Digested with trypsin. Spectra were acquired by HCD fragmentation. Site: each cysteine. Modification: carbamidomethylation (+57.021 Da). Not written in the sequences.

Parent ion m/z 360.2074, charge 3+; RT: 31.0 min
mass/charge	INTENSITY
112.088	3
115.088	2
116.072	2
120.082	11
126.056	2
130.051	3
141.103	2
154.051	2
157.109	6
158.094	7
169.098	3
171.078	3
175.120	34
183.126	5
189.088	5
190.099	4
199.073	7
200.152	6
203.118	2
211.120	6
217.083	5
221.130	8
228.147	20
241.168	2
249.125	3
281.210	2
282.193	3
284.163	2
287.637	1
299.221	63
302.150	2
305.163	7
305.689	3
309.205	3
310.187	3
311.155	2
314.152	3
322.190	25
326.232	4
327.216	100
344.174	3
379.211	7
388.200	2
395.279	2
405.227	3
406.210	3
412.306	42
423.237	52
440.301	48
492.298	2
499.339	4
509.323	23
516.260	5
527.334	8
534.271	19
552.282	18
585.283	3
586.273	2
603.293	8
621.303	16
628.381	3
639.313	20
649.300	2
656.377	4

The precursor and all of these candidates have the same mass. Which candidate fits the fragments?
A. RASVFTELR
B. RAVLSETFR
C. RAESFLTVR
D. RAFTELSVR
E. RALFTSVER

Pick B, RAVLSETFR. Per candidate, the matched b and y ions number 3 for A, 10 for B, 2 for C, 2 for D and 2 for E.

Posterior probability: 99%
Peak identities:
112.088,Imm-R-NH3
120.082,Imm-F
157.109,y1-H2O
158.094,y1-NH3
175.120,y1
189.088,int SE-CO
199.073,int SE-H2O
200.152,a2
203.118,y3-H2O++
211.120,b2-NH3
217.083,int SE
221.130,int TF-CO
228.147,b2
249.125,int TF
299.221,a3
305.163,y2-NH3
309.205,b3-H2O
310.187,b3-NH3
311.155,y5-H2O++
322.190,y2
327.216,b3
405.227,y3-H2O
406.210,y3-NH3
412.306,a4
423.237,y3
440.301,b4
499.339,a5
509.323,b5-H2O
527.334,b5
534.271,y4-H2O
552.282,y4
621.303,y5-H2O
628.381,a6
639.313,y5
656.377,b6